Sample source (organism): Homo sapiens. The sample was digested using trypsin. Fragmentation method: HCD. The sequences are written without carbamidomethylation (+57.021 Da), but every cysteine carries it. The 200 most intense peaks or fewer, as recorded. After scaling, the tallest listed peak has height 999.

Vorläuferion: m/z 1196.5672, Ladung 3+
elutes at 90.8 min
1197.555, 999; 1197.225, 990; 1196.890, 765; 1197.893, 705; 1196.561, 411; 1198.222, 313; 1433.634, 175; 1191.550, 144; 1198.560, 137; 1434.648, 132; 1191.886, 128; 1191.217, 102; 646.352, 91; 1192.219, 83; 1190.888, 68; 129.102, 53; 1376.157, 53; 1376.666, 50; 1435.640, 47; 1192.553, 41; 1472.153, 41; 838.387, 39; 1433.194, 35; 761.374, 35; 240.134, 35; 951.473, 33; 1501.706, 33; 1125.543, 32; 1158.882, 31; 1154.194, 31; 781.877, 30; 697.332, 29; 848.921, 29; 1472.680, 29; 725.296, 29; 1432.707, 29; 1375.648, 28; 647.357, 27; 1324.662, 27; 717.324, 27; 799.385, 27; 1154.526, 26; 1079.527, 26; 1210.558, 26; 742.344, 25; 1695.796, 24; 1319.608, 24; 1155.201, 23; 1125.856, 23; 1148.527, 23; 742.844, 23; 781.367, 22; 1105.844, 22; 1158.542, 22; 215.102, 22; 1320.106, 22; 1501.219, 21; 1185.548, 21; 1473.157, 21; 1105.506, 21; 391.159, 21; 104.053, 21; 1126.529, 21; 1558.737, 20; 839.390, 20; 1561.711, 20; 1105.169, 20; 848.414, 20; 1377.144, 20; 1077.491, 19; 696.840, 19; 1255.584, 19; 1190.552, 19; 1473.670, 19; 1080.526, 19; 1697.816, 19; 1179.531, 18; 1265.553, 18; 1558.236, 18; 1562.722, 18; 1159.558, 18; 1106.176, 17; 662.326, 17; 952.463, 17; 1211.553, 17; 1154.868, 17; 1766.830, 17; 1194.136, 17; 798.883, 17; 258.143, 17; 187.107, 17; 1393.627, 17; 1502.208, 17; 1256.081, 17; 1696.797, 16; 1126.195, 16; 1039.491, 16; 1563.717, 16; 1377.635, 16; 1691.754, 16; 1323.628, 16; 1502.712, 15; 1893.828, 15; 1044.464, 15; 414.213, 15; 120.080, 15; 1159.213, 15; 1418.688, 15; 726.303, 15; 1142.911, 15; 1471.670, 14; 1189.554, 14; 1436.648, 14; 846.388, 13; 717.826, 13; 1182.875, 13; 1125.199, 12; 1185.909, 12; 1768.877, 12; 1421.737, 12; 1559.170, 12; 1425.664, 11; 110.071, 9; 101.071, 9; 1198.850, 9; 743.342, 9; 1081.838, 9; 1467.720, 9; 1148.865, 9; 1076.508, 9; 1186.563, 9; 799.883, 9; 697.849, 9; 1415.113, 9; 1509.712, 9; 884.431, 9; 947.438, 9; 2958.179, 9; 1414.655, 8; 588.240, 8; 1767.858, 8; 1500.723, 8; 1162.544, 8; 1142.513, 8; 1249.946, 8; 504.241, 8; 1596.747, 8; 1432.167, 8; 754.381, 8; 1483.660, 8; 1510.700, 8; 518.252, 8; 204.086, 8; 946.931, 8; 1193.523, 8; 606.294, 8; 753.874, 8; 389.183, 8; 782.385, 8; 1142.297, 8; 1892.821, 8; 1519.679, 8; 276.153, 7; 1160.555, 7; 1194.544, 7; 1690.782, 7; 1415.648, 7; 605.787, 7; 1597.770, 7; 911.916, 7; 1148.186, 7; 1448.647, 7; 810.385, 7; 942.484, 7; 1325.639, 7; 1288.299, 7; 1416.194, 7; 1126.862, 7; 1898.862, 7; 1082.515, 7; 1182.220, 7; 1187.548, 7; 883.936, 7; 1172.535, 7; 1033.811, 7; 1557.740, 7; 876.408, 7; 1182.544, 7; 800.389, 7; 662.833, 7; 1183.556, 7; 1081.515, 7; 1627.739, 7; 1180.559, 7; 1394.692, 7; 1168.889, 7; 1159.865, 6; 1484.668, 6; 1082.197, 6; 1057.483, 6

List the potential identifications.
DVMQNHLLQMLCLVAMEKPASTNSDDVRDEK
Certainty: secure

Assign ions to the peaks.
276.153 (y2); 646.352 (y5); 761.374 (y6); 876.408 (y7); 1077.491 (y9); 1265.553 (y11); 1433.634 (y13); 717.324 (y13²⁺); 1561.711 (y14); 781.367 (y14²⁺); 1690.782 (y15); 1892.821 (y17); 946.931 (y17²⁺); 1189.554 (y21²⁺); 1375.648 (y24²⁺); 1432.167 (y25²⁺); 1500.723 (y26²⁺); 1557.740 (y27²⁺); 1081.515 (y28³⁺); 1125.199 (y29³⁺); 215.102 (b2); 588.240 (b5); 725.296 (b6); 838.387 (b7); 951.473 (b8); 1079.527 (b9); 1210.558 (b10); 605.787 (b10²⁺); 1323.628 (b11); 662.326 (b11²⁺); 1483.660 (b12); 742.344 (b12²⁺); 1596.747 (b13); 798.883 (b13²⁺); 1695.796 (b14); 848.414 (b14²⁺); 1766.830 (b15); 883.936 (b15²⁺); 1471.670 (b26²⁺); 129.102 (y1-H2O); 258.143 (y2-H2O); 1180.559 (y21-H2O²⁺); 1193.523 (b10-NH3); 187.107 (a2); 810.385 (a7); 1190.552 (precursor-H2O³⁺); 1190.888 (precursor-NH3³⁺); 1196.561 (precursor³⁺); 389.183 (int(MEK)); 101.071 (Q immonium); 104.053 (M immonium); 110.071 (H immonium); 606.294 (b10²⁺ 13C); 647.357 (y5 13C); 662.833 (b11²⁺ 13C); 717.826 (y13²⁺ 13C); 726.303 (b6 13C); 742.844 (b12²⁺ 13C); 743.342 (b12²⁺ 13C2); 799.385 (b13²⁺ 13C); 799.883 (b13²⁺ 13C2); 800.389 (b13²⁺ 13C3); 839.390 (b7 13C); 848.921 (b14²⁺ 13C); 884.431 (b15²⁺ 13C); 947.438 (y17²⁺ 13C); 1080.526 (b9 13C); 1191.217 (precursor-NH3³⁺ 13C); 1191.550 (precursor-NH3³⁺ 13C2); 1191.886 (precursor-NH3³⁺ 13C3); 1196.890 (precursor³⁺ 13C); 1197.225 (precursor³⁺ 13C2); 1197.555 (precursor³⁺ 13C3); 1211.553 (b10 13C); 1376.157 (y24²⁺ 13C); 1376.666 (y24²⁺ 13C2); 1434.648 (y13 13C); 1435.640 (y13 13C2); 1436.648 (y13 13C3); 1484.668 (b12 13C); 1501.219 (y26²⁺ 13C); 1558.236 (y27²⁺ 13C); 1558.737 (y27²⁺ 13C2); 1562.722 (y14 13C); 1563.717 (y14 13C2); 1696.797 (b14 13C); 1893.828 (y17 13C)